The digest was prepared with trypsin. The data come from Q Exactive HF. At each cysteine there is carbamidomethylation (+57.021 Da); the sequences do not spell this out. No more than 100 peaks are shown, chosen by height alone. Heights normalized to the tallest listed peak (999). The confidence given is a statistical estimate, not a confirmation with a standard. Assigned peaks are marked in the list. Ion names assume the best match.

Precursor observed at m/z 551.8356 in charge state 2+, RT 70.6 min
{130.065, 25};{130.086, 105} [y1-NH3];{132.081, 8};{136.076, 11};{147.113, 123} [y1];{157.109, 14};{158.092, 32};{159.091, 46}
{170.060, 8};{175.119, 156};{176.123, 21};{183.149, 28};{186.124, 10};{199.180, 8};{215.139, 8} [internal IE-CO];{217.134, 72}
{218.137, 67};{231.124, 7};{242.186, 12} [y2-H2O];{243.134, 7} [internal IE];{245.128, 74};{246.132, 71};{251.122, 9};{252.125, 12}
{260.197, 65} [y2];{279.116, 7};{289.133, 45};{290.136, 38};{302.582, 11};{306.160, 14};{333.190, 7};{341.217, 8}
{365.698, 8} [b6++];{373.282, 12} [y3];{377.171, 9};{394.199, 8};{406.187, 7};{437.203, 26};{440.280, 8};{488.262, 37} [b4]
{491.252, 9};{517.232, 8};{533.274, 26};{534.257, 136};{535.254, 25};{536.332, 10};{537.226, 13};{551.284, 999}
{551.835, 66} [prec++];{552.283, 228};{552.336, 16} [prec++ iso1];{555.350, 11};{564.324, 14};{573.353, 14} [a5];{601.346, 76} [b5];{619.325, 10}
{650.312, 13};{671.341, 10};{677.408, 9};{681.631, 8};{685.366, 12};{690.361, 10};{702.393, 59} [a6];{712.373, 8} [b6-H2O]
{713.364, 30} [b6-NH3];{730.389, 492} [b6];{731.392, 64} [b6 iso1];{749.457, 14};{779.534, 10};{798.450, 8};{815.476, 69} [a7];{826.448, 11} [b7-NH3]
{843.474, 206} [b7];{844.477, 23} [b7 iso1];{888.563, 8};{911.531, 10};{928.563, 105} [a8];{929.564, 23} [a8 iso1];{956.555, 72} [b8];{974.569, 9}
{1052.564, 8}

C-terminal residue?
It is lysine (K).

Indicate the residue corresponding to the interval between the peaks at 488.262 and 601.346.
Difference 113.084, in line with leucine or isoleucine (L/I) (residue mass 113.084).

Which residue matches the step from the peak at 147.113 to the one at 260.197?
The gap amounts to 113.084; the matching residue is leucine or isoleucine (L/I) at residue mass 113.084.

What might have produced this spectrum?
RPSFIEILK
Reliability: confident

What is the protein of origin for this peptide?
non-specific serine/threonine protein kinase (KK1_018539, A0A151TA73), residues 394 to 402; it is shared, with other genes numbering 1.